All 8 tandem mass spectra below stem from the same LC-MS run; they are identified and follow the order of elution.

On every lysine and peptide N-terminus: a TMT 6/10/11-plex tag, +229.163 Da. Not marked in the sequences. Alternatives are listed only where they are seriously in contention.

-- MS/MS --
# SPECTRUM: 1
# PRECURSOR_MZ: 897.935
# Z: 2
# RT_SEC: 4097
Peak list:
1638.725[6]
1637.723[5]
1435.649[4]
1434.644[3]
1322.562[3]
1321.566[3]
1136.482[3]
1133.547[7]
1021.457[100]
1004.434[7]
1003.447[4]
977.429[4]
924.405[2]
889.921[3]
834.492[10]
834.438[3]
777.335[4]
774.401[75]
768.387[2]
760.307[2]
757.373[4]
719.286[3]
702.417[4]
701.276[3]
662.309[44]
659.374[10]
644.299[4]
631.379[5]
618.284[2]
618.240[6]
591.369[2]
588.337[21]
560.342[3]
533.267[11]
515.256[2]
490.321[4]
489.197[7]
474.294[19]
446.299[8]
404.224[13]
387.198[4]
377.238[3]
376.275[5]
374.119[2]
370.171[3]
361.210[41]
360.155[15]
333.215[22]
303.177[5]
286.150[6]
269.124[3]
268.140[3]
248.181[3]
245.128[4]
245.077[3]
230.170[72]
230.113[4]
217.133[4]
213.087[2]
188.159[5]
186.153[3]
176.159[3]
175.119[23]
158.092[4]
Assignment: MLNADPFDEETQR
Estimated confidence: fairly high
Close rivals: none
Share of listed intensity explained: 88%
Matched peaks: 175.119 -> y(1), 303.177 -> y(2), 404.224 -> y(3), 533.267 -> y(4), 662.309 -> y(5), 777.335 -> y(6), 924.405 -> y(7), 1021.457 -> y(8), 1136.482 -> y(9), 1321.566 -> y(11), 1434.644 -> y(12), 361.210 -> b(1), 474.294 -> b(2), 588.337 -> b(3), 659.374 -> b(4), 774.401 -> b(5), 1133.547 -> b(8), 158.092 -> y(1)-NH3, 286.150 -> y(2)-NH3, 387.198 -> y(3)-NH3, 515.256 -> y(4)-H2O, 644.299 -> y(5)-H2O, 760.307 -> y(6)-NH3, 1003.447 -> y(8)-H2O, 1004.434 -> y(8)-NH3, 757.373 -> b(5)-NH3, 333.215 -> a(1), 446.299 -> a(2), 560.342 -> a(3), 631.379 -> a(4), 213.087 -> internal DP, 217.133 -> internal PF-CO, 230.113 -> internal TQ, 245.077 -> internal DE, 245.128 -> internal PF, 360.155 -> internal DPF, 374.119 -> internal DEE, 489.197 -> internal PFDE, 618.240 -> internal PFDEE, 719.286 -> internal PFDEET, 230.170 -> cleaved tag, 1322.562 -> y(11) 13C, 1435.649 -> y(12) 13C

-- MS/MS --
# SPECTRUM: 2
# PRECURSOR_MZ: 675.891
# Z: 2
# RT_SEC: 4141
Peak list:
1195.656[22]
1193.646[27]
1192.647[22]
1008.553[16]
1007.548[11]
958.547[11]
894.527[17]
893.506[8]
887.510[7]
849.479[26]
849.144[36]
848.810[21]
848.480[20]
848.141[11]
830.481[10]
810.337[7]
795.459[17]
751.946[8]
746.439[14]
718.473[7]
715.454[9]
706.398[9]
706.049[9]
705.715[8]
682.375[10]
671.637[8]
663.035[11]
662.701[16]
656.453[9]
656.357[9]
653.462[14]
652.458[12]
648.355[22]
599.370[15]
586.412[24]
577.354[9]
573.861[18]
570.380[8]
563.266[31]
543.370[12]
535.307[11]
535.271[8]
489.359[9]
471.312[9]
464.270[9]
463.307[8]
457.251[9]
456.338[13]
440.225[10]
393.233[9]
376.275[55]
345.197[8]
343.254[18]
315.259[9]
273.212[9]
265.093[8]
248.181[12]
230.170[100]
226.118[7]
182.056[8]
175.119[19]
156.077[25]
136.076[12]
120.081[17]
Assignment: YAAFIVPQGR
Estimated confidence: high
Close rivals: none
Share of listed intensity explained: 26%
Matched peaks: 175.119 -> y(1), 457.251 -> y(4), 887.510 -> y(8), 958.547 -> y(9), 393.233 -> b(1), 464.270 -> b(2), 535.307 -> b(3), 682.375 -> b(4), 795.459 -> b(5), 894.527 -> b(6), 440.225 -> y(4)-NH3, 120.081 -> Imm-F, 136.076 -> Imm-Y, 230.170 -> cleaved tag

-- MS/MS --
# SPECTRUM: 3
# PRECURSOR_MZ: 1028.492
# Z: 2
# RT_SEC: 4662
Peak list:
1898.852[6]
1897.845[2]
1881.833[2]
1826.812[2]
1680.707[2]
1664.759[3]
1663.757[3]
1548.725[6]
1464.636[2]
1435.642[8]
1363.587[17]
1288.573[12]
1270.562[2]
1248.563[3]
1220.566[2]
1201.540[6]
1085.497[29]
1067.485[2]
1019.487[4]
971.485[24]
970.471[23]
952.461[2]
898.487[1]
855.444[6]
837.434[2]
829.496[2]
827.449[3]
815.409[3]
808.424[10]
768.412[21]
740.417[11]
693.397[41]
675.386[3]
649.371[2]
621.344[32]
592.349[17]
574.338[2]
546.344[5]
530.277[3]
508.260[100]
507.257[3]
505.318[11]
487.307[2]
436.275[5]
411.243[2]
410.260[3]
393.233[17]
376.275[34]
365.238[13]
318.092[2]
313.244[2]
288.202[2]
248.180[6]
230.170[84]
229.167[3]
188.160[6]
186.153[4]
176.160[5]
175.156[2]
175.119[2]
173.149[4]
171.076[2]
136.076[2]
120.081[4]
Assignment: YDLFSDDYDTSEK
Estimated confidence: high
Close rivals: none
Share of listed intensity explained: 88%
Matched peaks: 376.275 -> y(1), 505.318 -> y(2), 592.349 -> y(3), 693.397 -> y(4), 808.424 -> y(5), 971.485 -> y(6), 1201.540 -> y(8), 1288.573 -> y(9), 1435.642 -> y(10), 1548.725 -> y(11), 1663.757 -> y(12), 393.233 -> b(1), 508.260 -> b(2), 621.344 -> b(3), 768.412 -> b(4), 855.444 -> b(5), 970.471 -> b(6), 1085.497 -> b(7), 1248.563 -> b(8), 1363.587 -> b(9), 1464.636 -> b(10), 1680.707 -> b(12), 487.307 -> y(2)-H2O, 574.338 -> y(3)-H2O, 675.386 -> y(4)-H2O, 1270.562 -> y(9)-H2O, 837.434 -> b(5)-H2O, 952.461 -> b(6)-H2O, 1067.485 -> b(7)-H2O, 365.238 -> a(1), 740.417 -> a(4), 827.449 -> a(5), 1220.566 -> a(8), 1019.487 -> p-H2O 2+, 318.092 -> internal SDD, 120.081 -> Imm-F, 136.076 -> Imm-Y, 230.170 -> cleaved tag, 1664.759 -> y(12) 13C

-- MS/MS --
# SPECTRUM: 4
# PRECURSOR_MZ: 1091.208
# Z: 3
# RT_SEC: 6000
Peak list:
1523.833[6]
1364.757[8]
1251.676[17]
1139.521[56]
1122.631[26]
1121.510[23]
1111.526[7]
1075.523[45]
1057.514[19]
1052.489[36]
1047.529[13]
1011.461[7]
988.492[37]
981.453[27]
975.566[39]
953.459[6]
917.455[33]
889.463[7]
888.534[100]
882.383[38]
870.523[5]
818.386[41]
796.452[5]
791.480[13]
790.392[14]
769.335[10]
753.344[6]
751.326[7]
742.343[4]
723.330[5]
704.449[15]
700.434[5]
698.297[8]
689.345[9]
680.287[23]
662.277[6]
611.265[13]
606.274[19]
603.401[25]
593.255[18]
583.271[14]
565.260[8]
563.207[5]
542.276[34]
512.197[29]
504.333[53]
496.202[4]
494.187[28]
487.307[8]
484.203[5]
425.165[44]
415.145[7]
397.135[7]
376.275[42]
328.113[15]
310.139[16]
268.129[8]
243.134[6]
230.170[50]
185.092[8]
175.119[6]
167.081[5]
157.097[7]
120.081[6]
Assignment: M[Oxidation]NDFEVASPPDDSVSALEFSPSTVQK
Estimated confidence: high
Close rivals: none
Share of listed intensity explained: 80%
Matched peaks: 376.275 -> y(1), 504.333 -> y(2), 603.401 -> y(3), 704.449 -> y(4), 791.480 -> y(5), 888.534 -> y(6), 975.566 -> y(7), 1122.631 -> y(8), 1251.676 -> y(9), 1364.757 -> y(10), 606.274 -> b(3), 753.344 -> b(4), 882.383 -> b(5), 981.453 -> b(6), 1052.489 -> b(7), 1139.521 -> b(8), 487.307 -> y(2)-NH3, 870.523 -> y(6)-H2O, 542.276 -> b(3)-CH4SO, 689.345 -> b(4)-CH4SO, 818.386 -> b(5)-CH4SO, 917.455 -> b(6)-CH4SO, 988.492 -> b(7)-CH4SO, 1075.523 -> b(8)-CH4SO, 1121.510 -> b(8)-H2O, 953.459 -> a(6), 1111.526 -> a(8), 157.097 -> internal SP-CO, 167.081 -> internal SP-H2O, 185.092 -> internal SP, 243.134 -> internal LE, 310.139 -> internal PPD, 328.113 -> internal PDD, 415.145 -> internal PDDS, 425.165 -> internal PPDD, 512.197 -> internal PPDDS, 611.265 -> internal PPDDSV, 120.081 -> Imm-F, 230.170 -> cleaved tag

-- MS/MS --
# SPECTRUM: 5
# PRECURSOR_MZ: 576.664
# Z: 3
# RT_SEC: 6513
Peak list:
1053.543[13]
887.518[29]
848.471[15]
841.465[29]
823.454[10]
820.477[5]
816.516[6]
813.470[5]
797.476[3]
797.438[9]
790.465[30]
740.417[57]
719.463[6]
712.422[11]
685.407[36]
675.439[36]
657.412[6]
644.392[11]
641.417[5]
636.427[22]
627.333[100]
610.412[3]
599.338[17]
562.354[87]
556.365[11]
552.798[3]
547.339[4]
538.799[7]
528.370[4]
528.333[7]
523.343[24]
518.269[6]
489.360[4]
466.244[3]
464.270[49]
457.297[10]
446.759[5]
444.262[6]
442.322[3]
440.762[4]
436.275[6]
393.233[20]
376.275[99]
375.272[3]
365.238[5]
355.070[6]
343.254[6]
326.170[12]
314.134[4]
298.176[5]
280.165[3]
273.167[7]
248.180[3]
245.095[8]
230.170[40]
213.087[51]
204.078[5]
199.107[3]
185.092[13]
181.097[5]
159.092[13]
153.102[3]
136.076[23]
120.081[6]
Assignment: LNVEYPM[Oxidation]LFK
Estimated confidence: high
Close rivals: none
Share of listed intensity explained: 31%
Matched peaks: 376.275 -> y(1), 523.343 -> y(2), 636.427 -> y(3), 440.762 -> y(5) 2+, 343.254 -> b(1), 457.297 -> b(2), 556.365 -> b(3), 685.407 -> b(4), 848.471 -> b(5), 719.463 -> y(4)-CH4SO, 816.516 -> y(5)-CH4SO, 528.370 -> a(3), 657.412 -> a(4), 820.477 -> a(5), 120.081 -> Imm-F, 136.076 -> Imm-Y, 230.170 -> cleaved tag

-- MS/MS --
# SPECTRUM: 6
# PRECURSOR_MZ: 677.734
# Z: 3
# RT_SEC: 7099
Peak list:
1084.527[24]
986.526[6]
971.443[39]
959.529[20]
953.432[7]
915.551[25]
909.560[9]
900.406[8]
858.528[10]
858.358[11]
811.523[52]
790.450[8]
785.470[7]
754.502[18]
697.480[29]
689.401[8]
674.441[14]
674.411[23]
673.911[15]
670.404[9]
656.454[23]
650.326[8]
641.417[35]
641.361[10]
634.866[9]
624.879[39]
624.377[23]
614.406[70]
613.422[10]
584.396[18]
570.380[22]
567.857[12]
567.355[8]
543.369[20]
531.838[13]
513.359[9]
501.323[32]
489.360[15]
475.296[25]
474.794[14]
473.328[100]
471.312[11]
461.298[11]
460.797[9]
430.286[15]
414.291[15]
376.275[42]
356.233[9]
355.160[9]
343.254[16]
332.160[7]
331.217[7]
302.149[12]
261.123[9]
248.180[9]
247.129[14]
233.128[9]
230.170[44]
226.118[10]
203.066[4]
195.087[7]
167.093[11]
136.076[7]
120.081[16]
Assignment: TVALPFGVNLTTDPK
Estimated confidence: high
Close rivals: none
Share of listed intensity explained: 34%
Matched peaks: 376.275 -> y(1), 473.328 -> y(2), 689.401 -> y(4), 790.450 -> y(5), 331.217 -> b(1), 430.286 -> b(2), 501.323 -> b(3), 614.406 -> b(4), 858.528 -> b(6), 915.551 -> b(7), 302.149 -> internal PFG, 120.081 -> Imm-F, 230.170 -> cleaved tag

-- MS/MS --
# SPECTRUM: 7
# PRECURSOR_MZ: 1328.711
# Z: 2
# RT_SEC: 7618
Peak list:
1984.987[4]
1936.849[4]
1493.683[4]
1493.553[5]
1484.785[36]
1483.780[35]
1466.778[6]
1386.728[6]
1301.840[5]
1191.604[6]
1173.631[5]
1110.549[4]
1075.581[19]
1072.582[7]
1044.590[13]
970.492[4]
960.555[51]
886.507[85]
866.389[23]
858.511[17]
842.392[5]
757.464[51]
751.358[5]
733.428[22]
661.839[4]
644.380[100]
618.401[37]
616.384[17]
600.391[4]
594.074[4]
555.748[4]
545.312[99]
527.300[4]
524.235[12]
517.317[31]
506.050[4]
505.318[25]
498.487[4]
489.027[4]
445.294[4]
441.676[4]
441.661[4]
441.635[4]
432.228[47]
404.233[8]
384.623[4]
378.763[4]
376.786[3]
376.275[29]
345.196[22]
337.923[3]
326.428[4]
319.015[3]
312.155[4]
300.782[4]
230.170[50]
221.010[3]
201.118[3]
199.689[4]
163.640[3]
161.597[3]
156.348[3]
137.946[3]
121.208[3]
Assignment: DSIVLEWTPPVDDGGLDIEK
Estimated confidence: high
Close rivals: none
Share of listed intensity explained: 83%
Matched peaks: 376.275 -> y(1), 505.318 -> y(2), 618.401 -> y(3), 733.428 -> y(4), 960.555 -> y(7), 1075.581 -> y(8), 1386.728 -> y(11), 1483.780 -> y(12), 345.196 -> b(1), 432.228 -> b(2), 545.312 -> b(3), 644.380 -> b(4), 757.464 -> b(5), 886.507 -> b(6), 1072.582 -> b(7), 1173.631 -> b(8), 600.391 -> y(3)-H2O, 527.300 -> b(3)-H2O, 404.233 -> a(2), 517.317 -> a(3), 616.384 -> a(4), 858.511 -> a(6), 1044.590 -> a(7), 312.155 -> internal PVD, 524.235 -> internal PPVDD, 230.170 -> cleaved tag, 1484.785 -> y(12) 13C

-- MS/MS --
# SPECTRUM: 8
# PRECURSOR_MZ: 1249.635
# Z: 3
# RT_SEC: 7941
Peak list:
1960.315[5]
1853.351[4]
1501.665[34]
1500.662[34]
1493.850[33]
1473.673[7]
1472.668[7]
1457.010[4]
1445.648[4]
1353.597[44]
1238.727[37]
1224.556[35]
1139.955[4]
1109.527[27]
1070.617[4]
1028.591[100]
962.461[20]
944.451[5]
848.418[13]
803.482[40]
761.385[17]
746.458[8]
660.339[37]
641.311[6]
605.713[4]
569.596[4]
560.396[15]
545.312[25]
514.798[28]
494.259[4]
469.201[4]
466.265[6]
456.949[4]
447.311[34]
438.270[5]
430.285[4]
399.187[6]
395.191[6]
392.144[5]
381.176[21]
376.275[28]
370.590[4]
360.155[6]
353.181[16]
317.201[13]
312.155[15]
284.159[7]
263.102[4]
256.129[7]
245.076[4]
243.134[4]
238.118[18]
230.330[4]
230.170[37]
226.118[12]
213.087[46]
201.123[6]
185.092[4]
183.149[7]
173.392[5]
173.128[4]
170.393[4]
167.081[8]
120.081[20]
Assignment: SIDDTSNFDEFPDVSLEIPSAPIPQGGEIAK
Estimated confidence: high
Close rivals: none
Share of listed intensity explained: 89%
Matched peaks: 376.275 -> y(1), 447.311 -> y(2), 560.396 -> y(3), 746.458 -> y(5), 803.482 -> y(6), 1028.591 -> y(8), 514.798 -> y(8) 2+, 1238.727 -> y(10), 1493.850 -> y(13), 317.201 -> b(1), 430.285 -> b(2), 545.312 -> b(3), 660.339 -> b(4), 761.385 -> b(5), 848.418 -> b(6), 962.461 -> b(7), 1109.527 -> b(8), 1224.556 -> b(9), 1353.597 -> b(10), 1500.662 -> b(11), 944.451 -> b(7)-H2O, 1472.668 -> a(11), 167.081 -> internal PS-H2O, 173.128 -> internal SL-CO, 185.092 -> internal PS, 201.123 -> internal SL, 213.087 -> internal PD, 226.118 -> internal PQ, 238.118 -> internal PSA-H2O, 243.134 -> internal LE, 245.076 -> internal DE, 256.129 -> internal PSA, 263.102 -> internal FD, 312.155 -> internal PDV, 353.181 -> internal PSAP, 360.155 -> internal FPD, 392.144 -> internal FDE, 399.187 -> internal PDVS, 466.265 -> internal PSAPI, 469.201 -> internal PQGGE, 641.311 -> internal PDVSLE, 120.081 -> Imm-F, 230.170 -> cleaved tag, 1473.673 -> a(11) 13C, 1501.665 -> b(11) 13C

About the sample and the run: Source species: Drosophila melanogaster. Protein cleavage by trypsin. Instrument: Orbitrap Fusion; fragmentation: HCD.